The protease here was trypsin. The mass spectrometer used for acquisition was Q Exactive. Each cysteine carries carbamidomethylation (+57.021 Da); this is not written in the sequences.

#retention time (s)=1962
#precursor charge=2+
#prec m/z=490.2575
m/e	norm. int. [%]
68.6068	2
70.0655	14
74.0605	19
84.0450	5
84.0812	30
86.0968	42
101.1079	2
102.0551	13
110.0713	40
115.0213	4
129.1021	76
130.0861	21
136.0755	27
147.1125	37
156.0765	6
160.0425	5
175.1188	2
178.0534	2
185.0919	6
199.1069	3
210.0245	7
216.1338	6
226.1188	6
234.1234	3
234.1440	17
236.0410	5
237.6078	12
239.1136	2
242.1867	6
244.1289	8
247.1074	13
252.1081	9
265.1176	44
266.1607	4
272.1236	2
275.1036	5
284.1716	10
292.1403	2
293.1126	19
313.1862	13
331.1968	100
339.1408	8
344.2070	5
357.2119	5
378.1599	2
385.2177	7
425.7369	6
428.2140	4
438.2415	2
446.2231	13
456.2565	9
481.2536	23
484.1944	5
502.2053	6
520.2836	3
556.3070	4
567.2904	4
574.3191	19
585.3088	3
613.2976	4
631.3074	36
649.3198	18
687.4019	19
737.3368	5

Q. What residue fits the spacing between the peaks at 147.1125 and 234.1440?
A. It works out to 87.0315, which fits serine (S) (residue mass 87.0320).

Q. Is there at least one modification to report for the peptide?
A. No, none to report.

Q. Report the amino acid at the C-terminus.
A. K = lysine.

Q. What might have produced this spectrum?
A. EYIKDPSK
Confidence: very strong

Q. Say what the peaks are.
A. 70.0655: imm P | 84.0450: imm E-H2O | 84.0812: imm K-NH3 | 86.0968: imm L/I | 101.1079: imm K | 102.0551: a1 | 129.1021: y1-H2O | 130.0861: y1-NH3 | 136.0755: imm Y | 147.1125: y1 | 185.0919: int PS | 216.1338: y2-H2O | 234.1440: y2 | 242.1867: int IK | 244.1289: int KD | 265.1176: a2 | 275.1036: b2-H2O | 293.1126: b2 | 313.1862: y3-H2O | 331.1968: y3 | 344.2070: y6 2+ | 357.2119: int IKD | 425.7369: y7 2+ | 428.2140: y4-H2O | 446.2231: y4 | 481.2536: p-H2O 2+ | 556.3070: y5-H2O | 574.3191: y5 | 631.3074: b5-H2O | 649.3198: b5 | 687.4019: y6

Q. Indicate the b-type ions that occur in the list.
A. b2 and b5.

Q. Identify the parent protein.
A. Large ribosomal subunit protein uL10 (RpLP0, P19889), residues 267 to 274.

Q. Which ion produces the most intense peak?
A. m/z 331.1968 represents y3, namely the last 3 residues (PSK), charge 1+.